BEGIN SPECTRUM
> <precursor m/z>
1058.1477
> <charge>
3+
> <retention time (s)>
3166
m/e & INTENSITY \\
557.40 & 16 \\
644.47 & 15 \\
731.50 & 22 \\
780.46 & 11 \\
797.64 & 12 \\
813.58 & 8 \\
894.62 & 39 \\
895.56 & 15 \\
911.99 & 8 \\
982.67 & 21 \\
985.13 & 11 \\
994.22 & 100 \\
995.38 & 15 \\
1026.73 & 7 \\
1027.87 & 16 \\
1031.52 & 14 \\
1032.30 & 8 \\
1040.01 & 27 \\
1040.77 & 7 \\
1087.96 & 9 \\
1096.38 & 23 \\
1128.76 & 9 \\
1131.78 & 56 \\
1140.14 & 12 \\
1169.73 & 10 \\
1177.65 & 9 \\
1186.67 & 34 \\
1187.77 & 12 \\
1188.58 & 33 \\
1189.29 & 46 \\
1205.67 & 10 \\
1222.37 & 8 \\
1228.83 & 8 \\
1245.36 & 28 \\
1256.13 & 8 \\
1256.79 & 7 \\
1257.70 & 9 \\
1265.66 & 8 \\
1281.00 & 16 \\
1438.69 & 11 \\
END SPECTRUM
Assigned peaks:
ion	m/z
y5+	557.40
y6+	644.47
y7+	731.50
y8+	894.62
y10+	1128.76
y11+	1256.79
y17++	994.22
y19++	1096.38
y20++	1131.78
y21++	1188.58
y22++	1245.36
y23++	1281.00
b8+	797.64
b10+	982.67
b12+	1186.67
b21++	1140.14
y17-H2O++	985.13
b8-NH3+	780.46
b12-NH3+	1169.73
b23-H2O++	1256.13
y8+ isotope	895.56
b12+ isotope	1187.77
Leading candidate: NAVEQAALNAGM[+15.9949]PTQQEM[+15.9949]QAYYSSPVDAR
Probability: 90%
Modified residues: oxidation on M12 and oxidation on M18; Chemical formula: C132H206N38O49S2; Error: -0.8 ppm; From protein: Uncharacterized protein (SAMN02745229_02497, A0A1M5ZNI9); Precursor neutral mass: 3171.421 Da

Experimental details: Proteins were cut into peptides with trypsin. Fragmented by CID. Fragment m/z values are accurate only to about 0.5.